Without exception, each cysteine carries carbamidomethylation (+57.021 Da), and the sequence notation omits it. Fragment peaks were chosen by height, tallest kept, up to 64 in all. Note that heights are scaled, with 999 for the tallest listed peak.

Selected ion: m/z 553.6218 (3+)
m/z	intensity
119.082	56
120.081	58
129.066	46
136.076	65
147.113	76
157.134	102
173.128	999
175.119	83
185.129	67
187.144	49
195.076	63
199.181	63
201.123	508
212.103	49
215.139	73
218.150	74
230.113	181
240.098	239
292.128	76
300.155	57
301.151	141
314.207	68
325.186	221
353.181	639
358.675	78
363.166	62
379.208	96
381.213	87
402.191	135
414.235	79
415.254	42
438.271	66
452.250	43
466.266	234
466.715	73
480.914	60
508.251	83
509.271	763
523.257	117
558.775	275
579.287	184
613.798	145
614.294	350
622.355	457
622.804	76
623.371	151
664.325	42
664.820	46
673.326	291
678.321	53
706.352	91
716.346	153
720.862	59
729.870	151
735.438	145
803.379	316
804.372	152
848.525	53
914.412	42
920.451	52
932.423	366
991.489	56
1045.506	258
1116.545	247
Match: SLLTQALESHAEGFR (prob. 99%)
Mods: none
Chemical formula: C72H115N21O24
Theoretical neutral mass: 1657.8424 Da
Mass error: +0.7 ppm
Intensity explained: 59%
Cleavages seen: 12 of 14
Source protein: Mannosyl-oligosaccharide glucosidase (MOGS, Q13724)
Position in protein: 355-369
Taxon: Homo sapiens
Peak annotations: Imm-F at 120.081, internal-AL-CO at 157.134, a2 at 173.128, y1 at 175.119, internal-AL at 185.129, internal-LT-CO at 187.144, b2 at 201.123, internal-TQ-H2O at 212.103, internal-LT at 215.139, internal-TQ at 230.113, internal-TQA at 301.151, b3 at 314.207, y6²⁺ at 358.675, y3 at 379.208, y7²⁺ at 402.191, internal-LTQA at 414.235, b4 at 415.254, y8²⁺ at 466.715, y4 at 508.251, y9²⁺ at 523.257, y10²⁺ at 558.775, y5 at 579.287, y11-H2O²⁺ at 613.798, y11-NH3²⁺ at 614.294, y11²⁺ at 622.804, y12-H2O²⁺ at 664.325, y12-NH3²⁺ at 664.820, y12²⁺ at 673.326, y6 at 716.346, y13-H2O²⁺ at 720.862, y13²⁺ at 729.870, y7 at 803.379, y8-H2O at 914.412, y8 at 932.423, y9 at 1045.506, y10 at 1116.545

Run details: Taxonomy: Homo sapiens. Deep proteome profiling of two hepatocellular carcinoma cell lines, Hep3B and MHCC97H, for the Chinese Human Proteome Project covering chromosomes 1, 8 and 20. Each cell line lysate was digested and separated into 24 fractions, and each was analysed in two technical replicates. Sample details: run type: fraction series; strain: Hep3B; material: cells; health: hepatocellular carcinoma; method: Q Exactive, data-dependent LC-MS/MS; fraction: fraction 10. Peptide fragmentation: HCD.